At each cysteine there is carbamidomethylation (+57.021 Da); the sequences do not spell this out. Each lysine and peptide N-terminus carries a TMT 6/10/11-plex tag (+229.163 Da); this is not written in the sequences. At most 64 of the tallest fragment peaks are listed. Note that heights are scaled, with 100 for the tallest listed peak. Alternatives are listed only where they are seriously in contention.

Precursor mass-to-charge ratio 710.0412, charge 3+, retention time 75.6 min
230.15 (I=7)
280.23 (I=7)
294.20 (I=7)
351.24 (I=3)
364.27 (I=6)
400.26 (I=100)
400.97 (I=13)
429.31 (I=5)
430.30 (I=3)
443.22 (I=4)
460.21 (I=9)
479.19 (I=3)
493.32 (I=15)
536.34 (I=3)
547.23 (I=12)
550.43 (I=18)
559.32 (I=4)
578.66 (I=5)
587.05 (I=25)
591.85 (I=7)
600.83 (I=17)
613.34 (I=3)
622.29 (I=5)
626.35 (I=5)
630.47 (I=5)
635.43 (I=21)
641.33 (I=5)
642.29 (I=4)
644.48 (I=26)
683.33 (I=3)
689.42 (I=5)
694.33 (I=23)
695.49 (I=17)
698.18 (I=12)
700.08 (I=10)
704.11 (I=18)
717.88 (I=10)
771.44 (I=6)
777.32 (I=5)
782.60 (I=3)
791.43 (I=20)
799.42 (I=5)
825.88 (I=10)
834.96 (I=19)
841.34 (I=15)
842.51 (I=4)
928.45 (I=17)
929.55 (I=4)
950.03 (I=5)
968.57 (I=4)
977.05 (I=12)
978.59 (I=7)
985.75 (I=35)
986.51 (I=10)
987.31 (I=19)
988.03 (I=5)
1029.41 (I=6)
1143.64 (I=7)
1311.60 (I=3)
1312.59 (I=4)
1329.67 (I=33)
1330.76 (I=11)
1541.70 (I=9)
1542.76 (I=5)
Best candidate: KPDGENTSFFSPSTR, probability 99%
Molecular formula: C88[13C]8H148N22[15N]2O30; Matched intensity: 68%; Taxon: Paratrimastix pyriformis; Measured neutral mass: 2127.102 Da
Peak labels: [(460.21, "y4"), (547.23, "y5"), (694.33, "y6"), (841.34, "y7"), (928.45, "y8"), (1029.41, "y9"), (1143.64, "y10"), (1329.67, "y12"), (1541.70, "y14"), (294.20, "b1++"), (799.42, "b3"), (400.26, "b3++"), (985.75, "b5"), (493.32, "b5++"), (550.43, "b6++"), (600.83, "b7++"), (644.48, "b8++"), (717.88, "b9++"), (791.43, "b10++"), (834.96, "b11++"), (443.22, "y4-NH3"), (1311.60, "y12-H2O"), (1312.59, "y12-NH3"), (591.85, "b7-H2O++"), (635.43, "b8-H2O++"), (825.88, "b11-H2O++"), (559.32, "a1"), (704.11, "parent-H2O+++"), (842.51, "y7 iso1"), (929.55, "y8 iso1"), (1330.76, "y12 iso1"), (1542.76, "y14 iso1")]

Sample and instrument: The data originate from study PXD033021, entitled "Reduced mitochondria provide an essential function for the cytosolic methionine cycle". The sample was sourced from Paratrimastix pyriformis. Experimental condition: material: cells; tmt channels: differential centrifugation subcellular fractions (LOPIT). Proteins were digested with trypsin. Which instrument and fragmentation? Orbitrap Fusion and CID. MS2 resolution: low (0.5 m/z tolerance).